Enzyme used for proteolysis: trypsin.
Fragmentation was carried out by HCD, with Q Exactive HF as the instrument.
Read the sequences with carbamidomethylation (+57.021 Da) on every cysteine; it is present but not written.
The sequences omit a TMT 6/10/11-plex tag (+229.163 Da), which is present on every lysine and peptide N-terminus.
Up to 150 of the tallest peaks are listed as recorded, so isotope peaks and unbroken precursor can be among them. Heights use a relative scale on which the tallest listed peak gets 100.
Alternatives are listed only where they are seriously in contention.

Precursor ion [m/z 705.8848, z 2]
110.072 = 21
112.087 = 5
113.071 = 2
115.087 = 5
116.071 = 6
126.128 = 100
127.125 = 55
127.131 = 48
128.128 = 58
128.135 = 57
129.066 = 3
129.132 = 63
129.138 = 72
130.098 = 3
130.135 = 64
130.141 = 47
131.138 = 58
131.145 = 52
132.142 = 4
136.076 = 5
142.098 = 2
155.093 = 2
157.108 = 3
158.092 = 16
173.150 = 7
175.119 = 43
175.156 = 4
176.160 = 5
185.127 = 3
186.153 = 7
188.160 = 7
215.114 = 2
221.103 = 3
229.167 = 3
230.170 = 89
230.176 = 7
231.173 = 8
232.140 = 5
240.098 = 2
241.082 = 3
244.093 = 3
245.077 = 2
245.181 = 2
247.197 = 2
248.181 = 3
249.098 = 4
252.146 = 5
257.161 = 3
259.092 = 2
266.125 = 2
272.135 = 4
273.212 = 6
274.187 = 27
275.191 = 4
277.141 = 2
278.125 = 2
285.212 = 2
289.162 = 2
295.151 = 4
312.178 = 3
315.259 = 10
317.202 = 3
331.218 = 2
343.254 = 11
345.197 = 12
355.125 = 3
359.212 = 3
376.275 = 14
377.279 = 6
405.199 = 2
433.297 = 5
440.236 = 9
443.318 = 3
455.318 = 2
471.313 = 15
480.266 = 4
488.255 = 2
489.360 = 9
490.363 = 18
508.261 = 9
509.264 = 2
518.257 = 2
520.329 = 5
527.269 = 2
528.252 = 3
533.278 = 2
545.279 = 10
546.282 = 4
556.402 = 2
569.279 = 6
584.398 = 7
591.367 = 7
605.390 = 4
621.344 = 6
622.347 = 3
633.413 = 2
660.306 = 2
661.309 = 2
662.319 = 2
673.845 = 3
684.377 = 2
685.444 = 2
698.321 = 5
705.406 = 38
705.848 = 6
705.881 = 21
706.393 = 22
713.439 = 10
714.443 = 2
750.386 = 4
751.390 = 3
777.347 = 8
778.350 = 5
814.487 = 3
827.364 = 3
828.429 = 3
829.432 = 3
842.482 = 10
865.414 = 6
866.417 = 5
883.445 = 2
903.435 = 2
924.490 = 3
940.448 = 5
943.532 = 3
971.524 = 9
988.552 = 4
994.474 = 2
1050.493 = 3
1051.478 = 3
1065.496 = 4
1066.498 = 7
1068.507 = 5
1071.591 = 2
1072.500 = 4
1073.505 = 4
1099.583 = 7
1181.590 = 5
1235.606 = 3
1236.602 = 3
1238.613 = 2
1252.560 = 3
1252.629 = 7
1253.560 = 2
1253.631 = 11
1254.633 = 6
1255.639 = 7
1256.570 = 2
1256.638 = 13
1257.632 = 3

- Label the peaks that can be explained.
  175.119 = y1+ | 312.178 = y2+ | 440.236 = y3+ | 569.279 = y4+ | 698.321 = y5+ | 827.364 = y6+ | 940.448 = y7+ | 1068.507 = y8+ | 343.254 = b1+ | 471.313 = b2+ | 584.398 = b3+ | 713.439 = b4+ | 842.482 = b5+ | 971.524 = b6+ | 1099.583 = b7+ | 157.108 = y1-H2O+ | 158.092 = y1-NH3+ | 295.151 = y2-NH3+ | 1050.493 = y8-H2O+ | 1051.478 = y8-NH3+ | 315.259 = a1+ | 443.318 = a2+ | 556.402 = a3+ | 685.444 = a4+ | 814.487 = a5+ | 943.532 = a6+ | 1071.591 = a7+ | 705.881 = p++ | 110.072 = imm(H) | 112.087 = imm(R-NH3) | 230.170 = whole tag | 126.128 = reporter | 127.125 = reporter | 127.131 = reporter | 128.128 = reporter | 128.135 = reporter | 129.132 = reporter | 129.138 = reporter | 130.135 = reporter | 130.141 = reporter | 131.138 = reporter | 131.145 = reporter | 132.142 = reporter M+1 | 231.173 = whole tag M+1 | 714.443 = b4+ M+1

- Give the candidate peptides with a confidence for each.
  LQLEEEQHR
ID confidence: confident, 99%
Apparently also in the isolation window: DYLEDQQGGR, 2+, precursor 705.35. Ions: 232.140 = y2+ | 289.162 = y3+ | 508.261 = b2+ | 545.279 = y5+ | 621.344 = b3+ | 660.306 = y6+ | 750.386 = b4+ | 865.414 = b5+ | 1065.496 = y9+